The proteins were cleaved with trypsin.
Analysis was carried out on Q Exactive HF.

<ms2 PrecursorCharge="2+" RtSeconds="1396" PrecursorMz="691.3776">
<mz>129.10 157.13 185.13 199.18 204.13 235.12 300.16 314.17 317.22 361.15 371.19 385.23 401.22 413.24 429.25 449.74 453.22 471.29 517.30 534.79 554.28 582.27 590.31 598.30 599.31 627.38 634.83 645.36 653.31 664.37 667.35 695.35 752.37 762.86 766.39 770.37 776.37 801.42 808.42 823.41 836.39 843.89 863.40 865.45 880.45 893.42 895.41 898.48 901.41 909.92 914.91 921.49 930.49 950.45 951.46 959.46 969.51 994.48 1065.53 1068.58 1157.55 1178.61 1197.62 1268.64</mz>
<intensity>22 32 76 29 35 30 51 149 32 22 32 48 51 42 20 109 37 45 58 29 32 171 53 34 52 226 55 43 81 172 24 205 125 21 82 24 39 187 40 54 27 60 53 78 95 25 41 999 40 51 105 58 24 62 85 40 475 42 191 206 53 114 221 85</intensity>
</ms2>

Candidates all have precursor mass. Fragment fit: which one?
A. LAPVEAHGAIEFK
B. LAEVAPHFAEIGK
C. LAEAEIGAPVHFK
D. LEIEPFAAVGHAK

B - LAEVAPHFAEIGK. Looking at matched b and y ions, we get 8 for A, 19 for B, 8 for C and 2 for D.

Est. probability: 99%
Peak annotations:
ion	m/z
y1-H2O	129.10
a2	157.13
b2	185.13
y2	204.13
int. PH	235.12
int. AEV	300.16
b3	314.17
y3	317.22
int. AEVA	371.19
y7++	401.22
b4	413.24
y8++	449.74
int. APHF	453.22
y5	517.30
y10++	534.79
int. PHFAE	582.27
y11-H2O++	590.31
y11++	599.31
y12++	634.83
y6	664.37
int. PHFAEI	695.35
y7	801.42
b8	865.45
y8	898.48
y9	969.51
b10	1065.53
y10	1068.58
y11	1197.62